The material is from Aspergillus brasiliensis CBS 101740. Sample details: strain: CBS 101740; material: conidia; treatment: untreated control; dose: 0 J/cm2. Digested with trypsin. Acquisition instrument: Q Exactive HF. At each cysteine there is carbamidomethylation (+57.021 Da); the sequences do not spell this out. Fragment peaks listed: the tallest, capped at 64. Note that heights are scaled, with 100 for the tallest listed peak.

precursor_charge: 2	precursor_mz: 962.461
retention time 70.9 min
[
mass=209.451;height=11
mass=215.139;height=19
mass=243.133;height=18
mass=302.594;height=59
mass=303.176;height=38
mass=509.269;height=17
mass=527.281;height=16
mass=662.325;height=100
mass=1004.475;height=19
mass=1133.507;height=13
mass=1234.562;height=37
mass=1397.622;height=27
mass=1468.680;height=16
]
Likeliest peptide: EIVNAYTELNDPFDQR - secure, 99%
Elemental formula: C84H126N22O30
Monoisotopic mass: 1922.9010 Da
Matched intensity: 82%
Cleavages seen: 8 of 15
Organism: Aspergillus brasiliensis
Observed mass: 1922.907 Da
Stretches of unproven order: E1-I2, V3-N4, L9-D11, P12-D14, Q15-R16
Annotation:
[
mass=209.451;height=11 [?]
mass=215.139;height=19 [a2]
mass=243.133;height=18 [b2]
mass=302.594;height=59 [?]
mass=303.176;height=38 [y2]
mass=509.269;height=17 [b5-H2O]
mass=527.281;height=16 [b5]
mass=662.325;height=100 [y5]
mass=1004.475;height=19 [y8]
mass=1133.507;height=13 [y9]
mass=1234.562;height=37 [y10]
mass=1397.622;height=27 [y11]
mass=1468.680;height=16 [y12]
]